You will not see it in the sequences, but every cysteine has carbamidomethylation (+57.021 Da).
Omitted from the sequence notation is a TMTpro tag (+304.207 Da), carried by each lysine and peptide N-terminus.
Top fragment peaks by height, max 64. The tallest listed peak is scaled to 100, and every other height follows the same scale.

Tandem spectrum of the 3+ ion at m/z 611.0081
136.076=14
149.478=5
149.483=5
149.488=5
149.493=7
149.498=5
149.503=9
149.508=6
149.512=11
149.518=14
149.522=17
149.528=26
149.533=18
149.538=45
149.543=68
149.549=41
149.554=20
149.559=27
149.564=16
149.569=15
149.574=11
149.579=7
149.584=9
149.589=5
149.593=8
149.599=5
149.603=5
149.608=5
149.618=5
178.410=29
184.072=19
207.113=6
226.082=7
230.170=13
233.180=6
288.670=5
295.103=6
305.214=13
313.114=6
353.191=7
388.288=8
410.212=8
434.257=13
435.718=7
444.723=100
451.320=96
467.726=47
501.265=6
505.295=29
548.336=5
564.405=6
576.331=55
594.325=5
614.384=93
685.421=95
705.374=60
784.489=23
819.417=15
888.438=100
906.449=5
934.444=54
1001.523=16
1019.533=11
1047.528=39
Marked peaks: 451.320 [y1 +K]; 614.384 [y2 +Y]; 685.421 [y3 +A]; 784.489 [y4 +V]; 434.257 [b1 +E]; 505.295 [b2 +A]; 576.331 [b3 +A]; 705.374 [b4 +E]; 819.417 [b5 +N]; 934.444 [b6 +S(fo)]; 1047.528 [b7 +L]; 548.336 [a3]; 906.449 [a6]; 1019.533 [a7]; 136.076 [Y immonium]; 305.214 [intact tag]
Peptide candidates:
1. EAAENS(fo)LVAYK (fairly confident)
Mods: formylation on S6
Formula: C69[13C]14H133N15[15N]4O26
Monoisotopic mass: 1830.0020 Da
Intensity explained: 43%
Bonds covered: 10 of 10
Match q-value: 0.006
Protein: 14-3-3 protein epsilon (YWHAE, P62258)
Location: 143-153
Organism: Homo sapiens

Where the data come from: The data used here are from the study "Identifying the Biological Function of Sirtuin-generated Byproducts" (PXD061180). Species: Homo sapiens. Sample details: strain: HCT116; material: cell lysate; extract: soluble fraction after 48-58 °C heat gradient; multiplexed treatments: water control, O-acetyl-ADP-ribose, ADP-ribose, nicotinamide, NAD, AMP (1 mM each). Digestion protease: trypsin. Setup: Orbitrap Fusion Lumos, HCD.